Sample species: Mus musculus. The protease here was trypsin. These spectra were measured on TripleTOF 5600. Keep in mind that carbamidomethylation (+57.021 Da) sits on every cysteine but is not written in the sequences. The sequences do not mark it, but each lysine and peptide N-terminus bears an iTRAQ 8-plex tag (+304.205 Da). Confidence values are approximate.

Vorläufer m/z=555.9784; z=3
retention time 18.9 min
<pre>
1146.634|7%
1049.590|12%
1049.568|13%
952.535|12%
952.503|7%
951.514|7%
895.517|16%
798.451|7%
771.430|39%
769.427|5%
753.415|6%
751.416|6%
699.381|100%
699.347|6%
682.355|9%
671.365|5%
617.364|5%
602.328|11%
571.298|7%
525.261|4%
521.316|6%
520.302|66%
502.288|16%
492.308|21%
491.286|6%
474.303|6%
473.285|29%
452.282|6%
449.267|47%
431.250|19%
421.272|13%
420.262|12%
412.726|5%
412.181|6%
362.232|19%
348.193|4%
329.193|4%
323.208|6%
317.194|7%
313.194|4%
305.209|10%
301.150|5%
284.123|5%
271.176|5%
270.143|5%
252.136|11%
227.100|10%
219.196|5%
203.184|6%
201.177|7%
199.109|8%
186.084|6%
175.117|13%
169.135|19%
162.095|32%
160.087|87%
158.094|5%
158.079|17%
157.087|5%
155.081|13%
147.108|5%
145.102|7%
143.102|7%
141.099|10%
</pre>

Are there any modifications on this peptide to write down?
Negative.

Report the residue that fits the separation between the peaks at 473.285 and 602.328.
The two peaks differ by 129.043; this matches glutamate (E), residue mass 129.043.

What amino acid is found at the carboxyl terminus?
Arginine, written R.

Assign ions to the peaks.
| m/z | ion |
|---|---|
| 175.117 | y1 +R |
| 473.285 | y4 +GQI |
| 602.328 | y5 +E |
| 699.381 | y6 +P |
| 798.451 | y7 +V |
| 895.517 | y8 +P |
| 952.535 | y9 +G |
| 1049.568 | y10 +P |
| 1146.634 | y11 +P |
| 362.232 | b1 +G |
| 449.267 | b2 +S |
| 520.302 | b3 +A |
| 617.364 | b4 +P |
| 771.430 | b6 +PG |
| 158.094 | y1-NH3 |
| 271.176 | y2-NH3 |
| 682.355 | y6-NH3 |
| 431.250 | b2-H2O |
| 502.288 | b3-H2O |
| 753.415 | b6-H2O |
| 421.272 | a2 |
| 492.308 | a3 |
| 155.081 | int PG |
| 252.136 | int PPG |
| 284.123 | int PEG |

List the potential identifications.
1) GSAPPGPVPEGQIR [0.99]

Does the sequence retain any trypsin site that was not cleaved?
No missed sites.

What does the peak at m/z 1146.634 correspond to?
That peak, m/z 1146.634, is y11: the last 11 residues (PPGPVPEGQIR), charge 1+.